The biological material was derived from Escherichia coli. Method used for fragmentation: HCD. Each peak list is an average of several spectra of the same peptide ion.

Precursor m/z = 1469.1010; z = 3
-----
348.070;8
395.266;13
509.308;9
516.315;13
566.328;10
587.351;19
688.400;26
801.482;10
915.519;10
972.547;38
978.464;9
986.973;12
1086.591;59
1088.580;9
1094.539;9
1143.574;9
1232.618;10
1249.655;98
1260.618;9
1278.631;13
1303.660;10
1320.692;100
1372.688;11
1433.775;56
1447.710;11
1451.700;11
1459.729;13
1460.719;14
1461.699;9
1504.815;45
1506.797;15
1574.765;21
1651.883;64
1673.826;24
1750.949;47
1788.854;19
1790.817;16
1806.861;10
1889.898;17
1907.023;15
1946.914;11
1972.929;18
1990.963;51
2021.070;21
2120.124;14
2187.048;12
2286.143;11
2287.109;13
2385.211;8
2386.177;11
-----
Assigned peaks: {"395.27": "int(PVVV)", "509.31": "int(PVVVN)", "516.32": "y4", "566.33": "int(PVVVNG)", "587.35": "y5", "688.40": "y6", "801.48": "y7", "915.52": "y8", "972.55": "y9", "986.97": "b19-H2O^2", "1086.59": "y10", "1143.57": "b22^2", "1232.62": "y11-NH3", "1249.66": "y11", "1278.63": "b25^2", "1303.66": "y12-NH3", "1320.69": "y12", "1372.69": "b13", "1433.78": "y13", "1459.73": "b14", "1460.72": "b14 isotope", "1461.70": "b14 2nd isotope", "1504.82": "y14", "1574.77": "b15", "1651.88": "y15", "1673.83": "b16", "1750.95": "y16", "1788.85": "b17", "1889.90": "b18", "1907.02": "y18", "1972.93": "b19-H2O", "1990.96": "b19", "2021.07": "y19", "2120.12": "y20", "2187.05": "b21", "2286.14": "b22", "2287.11": "b22 isotope", "2385.21": "b23", "2386.18": "b23 isotope"}
Hits: {"ISQATGSTEIDRLSDVDTTPVVVNGVVFALAYNGNLTALDLR": "near certain, 99%"}
Elemental formula: C192H314N52O66; Protein match: Outer membrane protein assembly factor BamB (bamB, P77774); Residues the ladder does not order: I1-L13, P20-V21, L39-R42